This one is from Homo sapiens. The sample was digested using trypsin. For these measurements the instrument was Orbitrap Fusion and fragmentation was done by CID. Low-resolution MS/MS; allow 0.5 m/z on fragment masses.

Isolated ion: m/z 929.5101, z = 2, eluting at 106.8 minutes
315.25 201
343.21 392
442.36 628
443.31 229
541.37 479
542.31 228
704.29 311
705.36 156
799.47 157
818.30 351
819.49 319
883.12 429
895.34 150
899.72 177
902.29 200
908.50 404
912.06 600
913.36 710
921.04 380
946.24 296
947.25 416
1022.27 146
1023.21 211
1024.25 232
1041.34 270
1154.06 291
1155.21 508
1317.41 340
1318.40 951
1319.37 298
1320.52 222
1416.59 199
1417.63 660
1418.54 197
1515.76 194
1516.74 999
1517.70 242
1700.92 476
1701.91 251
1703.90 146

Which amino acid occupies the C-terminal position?
The residue is arginine (R).

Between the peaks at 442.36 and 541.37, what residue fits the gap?
Delta = 99.01; match: valine (V) (residue mass 99.07).

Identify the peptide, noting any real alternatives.
(+229.16)-IVVYNQPYINYSR (99%)

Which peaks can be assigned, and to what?
442.36 is b(2); 912.06 is y(7); 541.37 is b(3); 343.21 is b(1); 818.30 is b(5); 1317.41 is y(10); 704.29 is b(4); 946.24 is b(6); 443.31 is b(2) iso1; 542.31 is b(3) iso1; 1023.21 is y(8)-NH3; 315.25 is a(1); 1416.59 is y(11) or b(10)-NH3; 1515.76 is y(12); 705.36 is b(4) iso1; 895.34 is y(7)-NH3; 1022.27 is y(8)-H2O

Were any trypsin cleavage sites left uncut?
Zero.

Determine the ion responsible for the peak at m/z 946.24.
The peak at m/z 946.24 belongs to b(6), i.e. the first 6 residues (IVVYNQ), charge 1+.

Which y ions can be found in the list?
y7, y10 and y12.

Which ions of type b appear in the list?
b1, b2, b3, b4, b5 and b6.